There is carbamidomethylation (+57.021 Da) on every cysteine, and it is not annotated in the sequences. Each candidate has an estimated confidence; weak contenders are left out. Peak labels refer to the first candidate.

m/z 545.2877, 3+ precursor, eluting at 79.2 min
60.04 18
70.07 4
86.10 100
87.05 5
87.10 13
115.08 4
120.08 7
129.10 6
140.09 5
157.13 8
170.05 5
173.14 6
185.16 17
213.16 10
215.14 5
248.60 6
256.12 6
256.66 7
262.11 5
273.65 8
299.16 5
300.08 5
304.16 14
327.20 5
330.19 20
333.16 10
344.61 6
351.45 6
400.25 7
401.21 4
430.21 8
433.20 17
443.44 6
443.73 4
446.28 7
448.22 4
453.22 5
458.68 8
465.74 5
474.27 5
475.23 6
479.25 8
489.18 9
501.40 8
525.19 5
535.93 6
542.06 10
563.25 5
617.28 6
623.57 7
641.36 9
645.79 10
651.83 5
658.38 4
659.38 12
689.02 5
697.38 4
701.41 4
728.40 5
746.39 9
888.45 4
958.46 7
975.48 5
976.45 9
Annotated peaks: y2 +ER = 304.16, y3 +E = 433.20, y4++ +L = 273.65, y5 +I = 659.38, y5++ = 330.19, y6 +S = 746.39, y8 +DD = 976.45, b2 +VL = 213.16, b3 +N = 327.20, b4 +F = 474.27, b6 +AI = 658.38, b8 +DD = 888.45, b9 +S = 975.48, y6-H2O = 728.40, b6-NH3 = 641.36, b9-NH3 = 958.46, a2 = 185.16, int NFA = 333.16, immonium S = 60.04, immonium L/I = 86.10, immonium N = 87.05, immonium F = 120.08, immonium L/I isotope = 87.10
Candidate sequences:
1) VLNFAIDDSILEER - 99%
Molecular formula: C72H116N18O25
Calculated mass: 1632.8359 Da
From protein: adenylate kinase (L484_002680, W9RSI3)
Order not fixed by the main ion series: V1-L2, A5-I6, E13-R14

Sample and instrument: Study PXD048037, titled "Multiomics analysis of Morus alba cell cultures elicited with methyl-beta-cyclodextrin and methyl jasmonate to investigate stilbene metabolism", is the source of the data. The sample analysed here came from Morus alba. Conditions of this sample: material: suspension culture cells; extract: total protein, phenol extraction, tryptic digest; time: 24 h. Peptides were produced with trypsin as the protease. Tandem mass spectra were obtained on 6550 iFunnel Q-TOF LC/MS by means of CID fragmentation.